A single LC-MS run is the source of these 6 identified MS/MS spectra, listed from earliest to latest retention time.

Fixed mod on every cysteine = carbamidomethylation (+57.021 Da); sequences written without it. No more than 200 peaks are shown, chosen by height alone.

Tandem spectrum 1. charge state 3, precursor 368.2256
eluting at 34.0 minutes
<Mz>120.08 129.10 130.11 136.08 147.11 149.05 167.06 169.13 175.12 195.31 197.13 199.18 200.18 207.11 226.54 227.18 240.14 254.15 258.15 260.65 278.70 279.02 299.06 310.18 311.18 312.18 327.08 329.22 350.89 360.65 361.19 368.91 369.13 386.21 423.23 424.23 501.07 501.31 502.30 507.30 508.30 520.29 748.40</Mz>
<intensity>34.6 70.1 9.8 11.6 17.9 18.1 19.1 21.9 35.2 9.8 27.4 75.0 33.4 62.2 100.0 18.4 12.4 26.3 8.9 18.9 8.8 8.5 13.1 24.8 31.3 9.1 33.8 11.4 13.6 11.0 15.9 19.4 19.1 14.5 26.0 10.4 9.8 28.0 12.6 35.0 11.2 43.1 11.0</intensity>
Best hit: IIKEVPTFR
Certainty: secure
Alternatives: nothing close
Monoisotopic mass: 1101.6546 Da; Backbone bonds with an ion: 5 of 8; Observed mass: 1101.655 Da
Assigned peaks:
* 120.08 = immonium F
* 169.13 = b(3)-H2O++
* 175.12 = y(1)
* 199.18 = a(2)
* 227.18 = b(2)
* 260.65 = y(4)++
* 423.23 = y(3)
* 520.29 = y(4)
* 748.40 = y(6)

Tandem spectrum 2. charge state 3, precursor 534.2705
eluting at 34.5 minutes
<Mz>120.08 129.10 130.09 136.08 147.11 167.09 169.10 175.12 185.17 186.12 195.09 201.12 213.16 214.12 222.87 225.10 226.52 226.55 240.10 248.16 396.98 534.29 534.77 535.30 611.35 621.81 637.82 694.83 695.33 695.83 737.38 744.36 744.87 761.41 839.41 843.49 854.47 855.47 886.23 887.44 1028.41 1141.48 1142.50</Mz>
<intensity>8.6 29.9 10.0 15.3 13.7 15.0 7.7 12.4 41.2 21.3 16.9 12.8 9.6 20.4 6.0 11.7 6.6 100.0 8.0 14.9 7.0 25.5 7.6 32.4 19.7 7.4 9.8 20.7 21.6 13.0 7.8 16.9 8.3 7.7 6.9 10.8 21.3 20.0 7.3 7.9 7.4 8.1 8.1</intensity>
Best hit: LVDYDRYNNSLTK
Certainty: probable
Alternatives: nothing close
Monoisotopic mass: 1599.7893 Da; Backbone bonds with an ion: 5 of 12; Observed mass: 1599.790 Da
Assigned peaks:
* 129.10 = y(1)-H2O
* 130.09 = y(1)-NH3
* 136.08 = immonium Y
* 147.11 = y(1)
* 185.17 = a(2)
* 213.16 = b(2)
* 248.16 = y(2)
* 694.83 = y(11)++
* 695.33 = y(11)++ iso1
* 744.36 = y(12)++
* 839.41 = y(7)

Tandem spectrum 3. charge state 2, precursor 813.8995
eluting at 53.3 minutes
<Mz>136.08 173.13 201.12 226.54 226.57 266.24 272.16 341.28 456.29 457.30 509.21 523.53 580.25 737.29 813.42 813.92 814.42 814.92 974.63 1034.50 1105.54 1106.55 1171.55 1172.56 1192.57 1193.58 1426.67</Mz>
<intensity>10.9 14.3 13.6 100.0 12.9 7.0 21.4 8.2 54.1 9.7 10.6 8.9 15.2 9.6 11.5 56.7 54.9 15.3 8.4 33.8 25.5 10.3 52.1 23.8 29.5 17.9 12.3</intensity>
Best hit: SIAYSAGGNLLASCSR
Certainty: probable
Alternatives: nothing close
Monoisotopic mass: 1625.7832 Da; Backbone bonds with an ion: 7 of 15; Observed mass: 1625.784 Da
Assigned peaks:
* 136.08 = immonium Y
* 173.13 = a(2)
* 201.12 = b(2)
* 272.16 = b(3)
* 509.21 = y(4)
* 580.25 = y(5)
* 1034.50 = y(10)
* 1105.54 = y(11)
* 1106.55 = y(11) iso1
* 1192.57 = y(12)
* 1193.58 = y(12) iso1
* 1426.67 = y(14)

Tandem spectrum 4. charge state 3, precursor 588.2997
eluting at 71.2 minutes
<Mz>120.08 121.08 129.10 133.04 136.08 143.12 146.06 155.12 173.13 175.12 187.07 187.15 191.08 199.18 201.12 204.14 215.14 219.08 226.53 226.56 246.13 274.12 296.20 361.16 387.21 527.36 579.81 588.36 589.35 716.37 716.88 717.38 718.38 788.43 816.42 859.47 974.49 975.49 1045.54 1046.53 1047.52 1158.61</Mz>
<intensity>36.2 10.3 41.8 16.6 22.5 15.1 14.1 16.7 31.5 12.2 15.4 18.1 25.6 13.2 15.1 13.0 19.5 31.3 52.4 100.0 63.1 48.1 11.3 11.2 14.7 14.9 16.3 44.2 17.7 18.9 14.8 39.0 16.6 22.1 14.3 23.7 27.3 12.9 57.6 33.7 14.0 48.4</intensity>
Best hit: MSICILADAADIDRAK
Certainty: secure
Alternatives: nothing close
Monoisotopic mass: 1761.8753 Da; Backbone bonds with an ion: 9 of 15; Observed mass: 1761.877 Da
Assigned peaks:
* 129.10 = y(1)-H2O
* 133.04 = immonium C(cam)
* 191.08 = a(2)
* 201.12 = y(2)-NH3
* 219.08 = b(2)
* 361.16 = int SIC
* 579.81 = y(11)++
* 716.37 = y(13)++
* 717.38 = y(6)
* 718.38 = y(6) iso1
* 788.43 = y(7)
* 816.42 = y(15)++
* 859.47 = y(8)
* 974.49 = y(9)
* 975.49 = y(9) iso1
* 1045.54 = y(10)
* 1046.53 = y(10) iso1
* 1158.61 = y(11)

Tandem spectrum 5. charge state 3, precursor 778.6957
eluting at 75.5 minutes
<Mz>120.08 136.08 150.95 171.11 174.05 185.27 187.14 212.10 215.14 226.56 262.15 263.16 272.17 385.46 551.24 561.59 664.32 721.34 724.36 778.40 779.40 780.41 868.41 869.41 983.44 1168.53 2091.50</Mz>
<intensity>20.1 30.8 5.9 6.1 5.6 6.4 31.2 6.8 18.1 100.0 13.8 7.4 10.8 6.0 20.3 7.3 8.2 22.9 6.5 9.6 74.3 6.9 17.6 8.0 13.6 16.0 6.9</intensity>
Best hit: TITTASEVAEYGQDFGLSSDSR
Certainty: probable
Alternatives: nothing close
Monoisotopic mass: 2333.0659 Da; Backbone bonds with an ion: 8 of 21; Observed mass: 2333.065 Da
Assigned peaks:
* 120.08 = immonium F
* 136.08 = immonium Y
* 171.11 = int VA
* 187.14 = a(2)
* 215.14 = b(2)
* 262.15 = y(2)
* 551.24 = y(5)
* 664.32 = y(6)
* 721.34 = y(7)
* 868.41 = y(8)
* 869.41 = y(8) iso1
* 983.44 = y(9)
* 1168.53 = y(11)

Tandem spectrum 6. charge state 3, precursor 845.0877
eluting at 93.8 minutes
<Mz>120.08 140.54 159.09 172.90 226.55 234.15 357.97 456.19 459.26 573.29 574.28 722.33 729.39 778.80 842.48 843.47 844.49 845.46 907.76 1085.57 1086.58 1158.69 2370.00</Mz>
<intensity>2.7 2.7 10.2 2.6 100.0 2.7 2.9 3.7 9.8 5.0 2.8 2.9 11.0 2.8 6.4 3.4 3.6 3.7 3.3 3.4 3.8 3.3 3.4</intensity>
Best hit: EFNTVTAGIQGSGWGWLGVNPQSK
Certainty: probable
Alternatives: nothing close
Monoisotopic mass: 2532.2397 Da; Backbone bonds with an ion: 6 of 23; Observed mass: 2532.241 Da
Assigned peaks:
* 120.08 = immonium F
* 159.09 = immonium W
* 234.15 = y(2)
* 459.26 = y(4)
* 573.29 = y(5)
* 729.39 = y(7)
* 842.48 = y(8)
* 1085.57 = y(10)
* 1086.58 = y(10) iso1

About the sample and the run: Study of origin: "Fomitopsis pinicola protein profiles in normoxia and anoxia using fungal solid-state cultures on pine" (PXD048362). The material is from Fomitopsis pinicola. Proteolysis: trypsin. Recorded on Orbitrap Exploris 480.